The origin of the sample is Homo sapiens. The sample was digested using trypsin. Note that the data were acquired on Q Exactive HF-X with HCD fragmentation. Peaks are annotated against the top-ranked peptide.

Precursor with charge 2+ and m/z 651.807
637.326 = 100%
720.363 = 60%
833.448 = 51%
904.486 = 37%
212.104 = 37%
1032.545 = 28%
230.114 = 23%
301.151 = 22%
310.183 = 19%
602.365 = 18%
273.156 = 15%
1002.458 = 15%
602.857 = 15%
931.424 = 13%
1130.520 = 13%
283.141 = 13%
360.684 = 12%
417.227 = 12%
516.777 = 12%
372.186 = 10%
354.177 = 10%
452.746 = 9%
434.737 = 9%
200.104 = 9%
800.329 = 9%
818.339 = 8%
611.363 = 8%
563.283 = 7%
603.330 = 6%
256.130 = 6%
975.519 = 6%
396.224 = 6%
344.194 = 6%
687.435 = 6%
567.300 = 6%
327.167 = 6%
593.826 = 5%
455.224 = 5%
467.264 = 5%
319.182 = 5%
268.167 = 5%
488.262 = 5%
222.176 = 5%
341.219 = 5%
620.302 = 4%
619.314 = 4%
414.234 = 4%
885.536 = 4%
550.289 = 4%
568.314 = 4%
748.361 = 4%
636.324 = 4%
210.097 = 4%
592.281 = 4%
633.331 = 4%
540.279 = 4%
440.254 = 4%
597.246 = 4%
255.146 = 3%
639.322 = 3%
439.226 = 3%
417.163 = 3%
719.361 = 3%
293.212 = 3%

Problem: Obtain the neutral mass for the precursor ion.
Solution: 1301.599 Da, calculated as (m/z − 1.00728) × 2.

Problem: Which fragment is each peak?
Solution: [(310.183, "y2 +ER[Label:13C(6)]"), (439.226, "y3 +E"), (637.326, "y5 +PT"), (818.339, "y6 +T[Phospho]"), (931.424, "y7 +L"), (1002.458, "y8 +A"), (1130.520, "y10 +GA"), (230.114, "b3 +ATG"), (301.151, "b4 +A"), (372.186, "b5 +A"), (619.314, "y5-H2O"), (620.302, "y5-NH3"), (720.363, "y6-H3PO4"), (800.329, "y6-H2O"), (360.684, "y6-H3PO4++"), (833.448, "y7-H3PO4"), (417.227, "y7-H3PO4++"), (904.486, "y8-H3PO4"), (452.746, "y8-H3PO4++"), (975.519, "y9-H3PO4"), (488.262, "y9-H3PO4++"), (1032.545, "y10-H3PO4"), (516.777, "y10-H3PO4++"), (567.300, "y11-H3PO4++"), (212.104, "b3-H2O"), (283.141, "b4-H2O"), (354.177, "b5-H2O"), (467.264, "b6-H2O"), (568.314, "b7-H3PO4"), (273.156, "a4"), (344.194, "a5"), (200.104, "int(GAA)")]

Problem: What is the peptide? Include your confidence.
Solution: ATGAALT[Phospho]PTEER[Label:13C(6)] (near certain)

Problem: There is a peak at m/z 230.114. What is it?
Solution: m/z 230.114, ion b3, the first 3 residues (ATG), charge 1+.

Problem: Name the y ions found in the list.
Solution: y2, y3, y5, y6, y7, y8 and y10.